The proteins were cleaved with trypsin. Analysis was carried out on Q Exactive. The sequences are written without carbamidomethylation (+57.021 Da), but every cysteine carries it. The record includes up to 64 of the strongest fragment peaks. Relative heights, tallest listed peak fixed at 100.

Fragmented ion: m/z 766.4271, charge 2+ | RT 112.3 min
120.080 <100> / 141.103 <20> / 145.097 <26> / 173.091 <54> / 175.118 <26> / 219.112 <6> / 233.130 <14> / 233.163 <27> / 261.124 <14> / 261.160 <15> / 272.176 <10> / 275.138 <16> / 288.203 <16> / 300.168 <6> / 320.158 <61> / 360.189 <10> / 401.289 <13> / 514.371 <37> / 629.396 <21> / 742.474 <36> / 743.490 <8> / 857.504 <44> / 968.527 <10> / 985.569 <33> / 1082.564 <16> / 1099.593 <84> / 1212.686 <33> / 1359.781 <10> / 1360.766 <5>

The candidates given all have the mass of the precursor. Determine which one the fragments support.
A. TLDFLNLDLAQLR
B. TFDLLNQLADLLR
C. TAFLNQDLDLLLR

Select C (TAFLNQDLDLLLR). Matched b and y ion counts: 2 for A, 3 for B and 13 for C.

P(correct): 99%
Explained peaks: 120.080 immonium F | 145.097 a2 | 173.091 b2 | 175.118 y1 | 219.112 internal AF | 233.163 internal FL-CO | 261.160 internal FL | 288.203 y2 | 320.158 b3 | 401.289 y3 | 514.371 y4 | 629.396 y5 | 742.474 y6 | 857.504 y7 | 968.527 y8-NH3 | 985.569 y8 | 1082.564 y9-NH3 | 1099.593 y9 | 1212.686 y10 | 1359.781 y11